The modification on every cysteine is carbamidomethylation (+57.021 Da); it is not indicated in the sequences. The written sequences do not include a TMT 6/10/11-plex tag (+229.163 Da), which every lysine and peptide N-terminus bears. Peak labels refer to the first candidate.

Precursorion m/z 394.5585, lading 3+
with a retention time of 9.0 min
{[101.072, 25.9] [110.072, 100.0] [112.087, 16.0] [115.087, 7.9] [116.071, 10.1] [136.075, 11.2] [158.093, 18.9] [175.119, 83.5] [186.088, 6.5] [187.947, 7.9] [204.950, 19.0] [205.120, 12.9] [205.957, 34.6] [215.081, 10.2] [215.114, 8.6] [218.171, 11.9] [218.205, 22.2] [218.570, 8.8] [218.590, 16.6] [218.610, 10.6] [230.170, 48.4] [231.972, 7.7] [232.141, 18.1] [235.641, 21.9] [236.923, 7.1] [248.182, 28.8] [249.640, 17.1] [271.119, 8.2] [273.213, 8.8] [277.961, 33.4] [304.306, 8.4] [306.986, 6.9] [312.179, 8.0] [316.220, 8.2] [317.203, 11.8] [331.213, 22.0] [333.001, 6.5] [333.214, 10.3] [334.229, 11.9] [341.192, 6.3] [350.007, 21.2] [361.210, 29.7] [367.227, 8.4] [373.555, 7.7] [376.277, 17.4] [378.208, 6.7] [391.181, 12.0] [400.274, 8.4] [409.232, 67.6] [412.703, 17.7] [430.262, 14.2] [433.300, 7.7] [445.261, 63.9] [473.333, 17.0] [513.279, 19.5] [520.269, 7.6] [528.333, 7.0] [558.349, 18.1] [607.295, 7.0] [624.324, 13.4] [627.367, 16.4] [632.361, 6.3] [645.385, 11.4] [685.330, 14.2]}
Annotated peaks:
- y1, 175.119
- y2, 312.179
- y3, 409.232
- y3++, 205.120
- y5, 624.324
- b1, 317.203
- b2, 445.261
- b3, 558.349
- b4, 645.385
- y1-NH3, 158.093
- y4-NH3, 520.269
- y5-NH3, 607.295
- b4-H2O, 627.367
- imm. Q, 101.072
- imm. H, 110.072
- imm. R-NH3, 112.087
- intact tag, 230.170
Peptide call: SQLSQPHR (prob. 0.99)
Calculated mass: 1180.6516 Da
Explained intensity: 46%
Backbone bonds with an ion: 7 of 7
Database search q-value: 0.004
Source protein: Sad1 and UNC84 domain containing 1 (Sun1, A0A8I6A5F2)
Organism: Rattus norvegicus
Precursor neutral mass: 1180.654 Da
Cleavage: one end was not made by the enzyme
Residues whose order the peaks leave open: none

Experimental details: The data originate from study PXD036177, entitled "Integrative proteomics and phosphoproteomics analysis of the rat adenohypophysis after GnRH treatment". Origin (species): Rattus norvegicus. Experimental condition: material: adenohypophysis; multiplexed conditions: negative control and GnRH (gonadorelin) treated. Proteins were proteolysed with trypsin. Note that the data were acquired on Q Exactive HF with HCD fragmentation.